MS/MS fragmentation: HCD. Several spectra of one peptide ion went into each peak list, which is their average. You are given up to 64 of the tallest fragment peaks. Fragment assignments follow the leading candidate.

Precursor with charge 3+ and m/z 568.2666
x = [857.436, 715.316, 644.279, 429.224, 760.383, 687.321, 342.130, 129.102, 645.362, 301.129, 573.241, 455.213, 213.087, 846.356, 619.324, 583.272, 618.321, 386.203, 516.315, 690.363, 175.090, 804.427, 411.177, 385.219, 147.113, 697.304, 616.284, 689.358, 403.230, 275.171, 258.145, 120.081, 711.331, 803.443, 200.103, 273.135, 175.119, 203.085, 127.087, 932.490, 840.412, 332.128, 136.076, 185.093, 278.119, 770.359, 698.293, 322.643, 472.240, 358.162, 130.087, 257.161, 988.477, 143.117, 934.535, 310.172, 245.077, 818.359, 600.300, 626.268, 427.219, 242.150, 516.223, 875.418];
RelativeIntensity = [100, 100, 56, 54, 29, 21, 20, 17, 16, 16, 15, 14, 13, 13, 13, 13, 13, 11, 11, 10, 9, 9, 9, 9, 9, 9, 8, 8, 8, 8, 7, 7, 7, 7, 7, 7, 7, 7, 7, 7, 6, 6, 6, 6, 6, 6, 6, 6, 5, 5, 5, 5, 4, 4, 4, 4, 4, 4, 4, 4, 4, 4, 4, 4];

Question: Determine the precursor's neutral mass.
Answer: Taking the proton mass 1.00728 off the m/z and then multiplying by 3 gives 1701.778 Da.

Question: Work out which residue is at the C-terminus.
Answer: The residue is lysine (K).

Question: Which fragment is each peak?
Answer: y1-H2O 129.102, y1-NH3 130.087, Y immonium 136.076, y1 147.113, internal AM-CO 175.090, internal PD-CO 185.093, internal GAA 200.103, internal AM 203.085, internal PD 213.087, internal LQ 242.150, internal DE 245.077, y2-H2O 257.161, y2-NH3 258.145, a2 273.135, y2 275.171, b5-H2O^2 278.119, b2 301.129, b6^2 322.643, internal PDE 342.130, b7^2 358.162, y3-H2O 385.219, y3-NH3 386.203, y3 403.230, b3-H2O 411.177, y7^2 429.224, internal PDEL 455.213, b4 516.223, y4 516.315, b5 573.241, internal PDELQ 583.272, a6 616.284, b6-H2O 626.268, b6 644.279, y5 645.362, a7 687.321, b7-H2O 697.304, b7-NH3 698.293, internal PDELQQ 711.331, b7 715.316, y6 760.383, a8 818.359, y7-NH3 840.412, b8 846.356, y7 857.436, y8 988.477

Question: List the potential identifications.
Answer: HYQSGAAMPDELQQK
Confidence: 99%